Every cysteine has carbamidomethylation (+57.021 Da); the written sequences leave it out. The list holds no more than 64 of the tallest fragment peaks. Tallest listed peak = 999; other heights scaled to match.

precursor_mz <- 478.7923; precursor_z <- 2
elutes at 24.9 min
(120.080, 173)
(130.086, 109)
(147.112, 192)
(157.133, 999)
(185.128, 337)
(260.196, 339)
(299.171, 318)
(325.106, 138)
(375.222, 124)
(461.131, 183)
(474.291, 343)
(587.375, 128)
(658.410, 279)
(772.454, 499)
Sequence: ALNAIVDLK (secure, 99%)
Formula: C43H77N11O13 | Monoisotopic mass: 955.5702 Da | Explained intensity: 88% | Backbone bonds with an ion: 7 of 8 | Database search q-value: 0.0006 | Observed mass: 955.570 Da | Residues whose order the peaks leave open: A1-L2
Peak labels: y1-NH3+ = 130.086 | y1+ = 147.112 | a2+ = 157.133 | b2+ = 185.128 | y2+ = 260.196 | b3+ = 299.171 | y3+ = 375.222 | y4+ = 474.291 | y5+ = 587.375 | y6+ = 658.410 | y7+ = 772.454

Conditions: Sample conditions: material: biological traces on historical clothing; extract: SDS-PAGE single band, trypsin digest. Proteolytic enzyme: trypsin. These spectra were measured on Orbitrap Astral.